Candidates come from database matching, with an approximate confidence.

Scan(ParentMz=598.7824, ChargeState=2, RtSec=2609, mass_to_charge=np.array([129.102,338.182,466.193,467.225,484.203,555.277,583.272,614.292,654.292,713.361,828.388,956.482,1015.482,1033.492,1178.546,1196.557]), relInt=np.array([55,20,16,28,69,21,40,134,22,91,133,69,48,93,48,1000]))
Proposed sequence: (-17.03)-QEKDVFERY (high)
Modified residues: cyclisation to pyroglutamate on the N-terminus
Theoretical neutral mass: 1195.5510 Da
Error: -0.6 ppm
Intensity explained: 88%
Bonds covered: 7 of 8
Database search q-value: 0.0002
Stretches of unproven order: Q1-E2
Ion assignments: [(338.182, "y2"), (467.225, "y3"), (614.292, "y4"), (713.361, "y5"), (828.388, "y6"), (956.482, "y7"), (484.203, "b4"), (583.272, "b5"), (1015.482, "b8"), (466.193, "b4-H2O"), (555.277, "a5"), (1196.557, "p")]

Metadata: Species: Homo sapiens. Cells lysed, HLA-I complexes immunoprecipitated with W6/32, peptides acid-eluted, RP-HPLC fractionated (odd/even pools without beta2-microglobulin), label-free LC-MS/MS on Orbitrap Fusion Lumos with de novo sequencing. Conditions of this sample: strain: C8166; material: T cell line cells; treatment: uninfected; extract: HLA class I-bound peptides (W6/32 immunoprecipitation). Peptides analyzed as is, no protease digest. The mass spectrometer used for acquisition was Orbitrap Fusion Lumos.